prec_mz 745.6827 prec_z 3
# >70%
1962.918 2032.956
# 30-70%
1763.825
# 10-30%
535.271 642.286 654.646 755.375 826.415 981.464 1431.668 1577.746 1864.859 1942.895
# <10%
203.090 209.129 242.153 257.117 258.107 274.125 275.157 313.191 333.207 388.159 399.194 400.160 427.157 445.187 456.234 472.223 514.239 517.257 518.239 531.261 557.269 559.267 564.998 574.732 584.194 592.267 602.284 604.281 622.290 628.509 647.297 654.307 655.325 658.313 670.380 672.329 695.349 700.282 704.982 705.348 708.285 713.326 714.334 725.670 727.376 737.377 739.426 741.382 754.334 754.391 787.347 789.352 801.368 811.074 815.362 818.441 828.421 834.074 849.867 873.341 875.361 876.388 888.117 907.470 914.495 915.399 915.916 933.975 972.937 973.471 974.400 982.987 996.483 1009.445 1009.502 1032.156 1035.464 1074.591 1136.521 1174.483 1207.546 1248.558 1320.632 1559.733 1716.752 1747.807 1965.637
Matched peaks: {"y10": 1136.521, "y11 +A": 1207.546, "y11^2+": 604.281, "y12 +L": 1320.632, "y14 +EQ": 1577.746, "y15 +W": 1763.825, "y16 +T": 1864.859, "y17^2+ +P": 981.464, "y17^3+": 654.646, "y18 +A": 2032.956, "b3 +AMA": 274.125, "b5 +PT": 472.223, "b7 +WE": 787.347, "b8 +Q": 915.399, "y7-H2O^2+": 399.194, "y13-NH3": 1431.668, "y14-H2O": 1559.733, "y17-NH3^2+": 972.937, "internal HSDS": 427.157, "internal WEQL": 557.269, "internal PTWEQ": 642.286, "internal PTWEQL": 755.375}
Peptide call: AMAPTWEQLASSFEHSDSIK
Assignment confidence: strong, 90%
Modified residues: none
Molecular formula: C98H147N25O33S
Theoretical neutral mass: 2234.0314 Da
Share of listed intensity explained: 38%
Backbone bonds with an ion: 9 of 19
Neutral mass: 2234.026 Da

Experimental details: Sample conditions: extract: PBS wash with protease inhibitors. Proteolysis: trypsin. The spectra were recorded on timsTOF Pro.